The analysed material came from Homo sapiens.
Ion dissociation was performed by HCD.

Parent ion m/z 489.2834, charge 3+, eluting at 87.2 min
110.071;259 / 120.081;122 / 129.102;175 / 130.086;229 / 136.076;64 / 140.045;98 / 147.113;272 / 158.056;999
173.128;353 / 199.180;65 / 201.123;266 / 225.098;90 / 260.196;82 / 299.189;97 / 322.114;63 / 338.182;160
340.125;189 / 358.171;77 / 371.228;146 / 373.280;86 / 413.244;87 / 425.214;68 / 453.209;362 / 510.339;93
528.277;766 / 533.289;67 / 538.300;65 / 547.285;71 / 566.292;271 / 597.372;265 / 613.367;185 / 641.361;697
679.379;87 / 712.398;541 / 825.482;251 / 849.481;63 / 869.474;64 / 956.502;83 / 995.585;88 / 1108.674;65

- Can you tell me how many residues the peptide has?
  13 residues.

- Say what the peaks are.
  712.398 -> y_6, 453.209 -> int. LDSH, 173.128 -> int. TV-CO, 147.113 -> y_1, 201.123 -> int. TV, 597.372 -> y_5, 110.071 -> immonium H, 825.482 -> y_7, 130.086 -> y_1-NH3, 340.125 -> int. DSH, 129.102 -> y_1-H2O, 338.182 -> int. SHL, 371.228 -> int. TVLG, 299.189 -> y_5 2+, 510.339 -> y_4, 225.098 -> int. SH, 995.585 -> y_9, 413.244 -> y_7 2+, 373.280 -> y_3, 956.502 -> b_9, 260.196 -> y_2, 547.285 -> b_10 2+, 1108.674 -> y_10, 322.114 -> int. DSH-H2O

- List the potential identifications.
  (ac)-DTVLGLLDSHLIK (fairly high, 90%)

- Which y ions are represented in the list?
  y1, y2, y3, y4, y5, y6, y7, y9 and y10.